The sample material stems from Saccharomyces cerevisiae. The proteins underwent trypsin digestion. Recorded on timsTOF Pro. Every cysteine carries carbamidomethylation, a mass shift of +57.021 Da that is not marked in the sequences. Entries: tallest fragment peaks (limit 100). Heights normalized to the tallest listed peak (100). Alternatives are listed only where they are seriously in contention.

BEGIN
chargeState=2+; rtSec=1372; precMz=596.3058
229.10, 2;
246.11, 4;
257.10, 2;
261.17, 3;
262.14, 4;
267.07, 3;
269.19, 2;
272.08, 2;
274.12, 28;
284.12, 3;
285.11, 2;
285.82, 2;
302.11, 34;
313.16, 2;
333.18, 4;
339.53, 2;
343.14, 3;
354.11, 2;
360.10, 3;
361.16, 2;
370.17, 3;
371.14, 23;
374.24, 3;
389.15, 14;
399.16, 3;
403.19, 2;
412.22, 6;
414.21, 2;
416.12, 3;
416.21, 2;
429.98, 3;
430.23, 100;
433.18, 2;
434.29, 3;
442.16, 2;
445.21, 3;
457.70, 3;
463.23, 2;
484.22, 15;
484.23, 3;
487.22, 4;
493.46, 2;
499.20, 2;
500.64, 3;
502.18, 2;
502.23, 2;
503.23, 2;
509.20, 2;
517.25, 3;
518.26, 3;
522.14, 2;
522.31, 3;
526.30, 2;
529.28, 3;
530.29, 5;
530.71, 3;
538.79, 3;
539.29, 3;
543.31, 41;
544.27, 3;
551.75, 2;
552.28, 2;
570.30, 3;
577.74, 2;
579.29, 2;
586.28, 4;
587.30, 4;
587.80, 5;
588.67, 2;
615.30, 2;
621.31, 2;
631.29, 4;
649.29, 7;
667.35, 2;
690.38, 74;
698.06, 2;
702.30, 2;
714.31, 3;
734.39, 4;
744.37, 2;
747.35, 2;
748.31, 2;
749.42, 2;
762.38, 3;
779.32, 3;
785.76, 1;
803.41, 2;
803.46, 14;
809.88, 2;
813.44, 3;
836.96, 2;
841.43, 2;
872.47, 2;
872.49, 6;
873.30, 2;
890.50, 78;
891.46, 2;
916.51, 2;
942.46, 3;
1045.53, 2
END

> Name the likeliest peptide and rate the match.
DWSLFIPADK [almost certain, 99%]

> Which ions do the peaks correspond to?
y2	262.14
a2	274.12
int(PAD)	284.12
b2	302.11
y3	333.18
a3	361.16
b3-H2O	371.14
b3	389.15
y4-H2O	412.22
y4	430.23
b4-H2O	484.22
b4	502.23
y9++	538.79
y9++ 13C	539.29
y5	543.31
precursor-H2O++	587.30
precursor-NH3++	587.80
a5	621.31
b5-H2O	631.29
b5	649.29
y6	690.38
a6	734.39
b6-H2O	744.37
b6	762.38
y7	803.46
b7-H2O	841.43
y8-H2O	872.49
y8	890.50

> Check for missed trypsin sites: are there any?
Missed sites: 0.

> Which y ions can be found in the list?
y2, y3, y4, y5, y6, y7, y8 and y9.

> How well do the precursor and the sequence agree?
Using the theoretical m/z of 596.3059, one obtains an error of -0.1 ppm.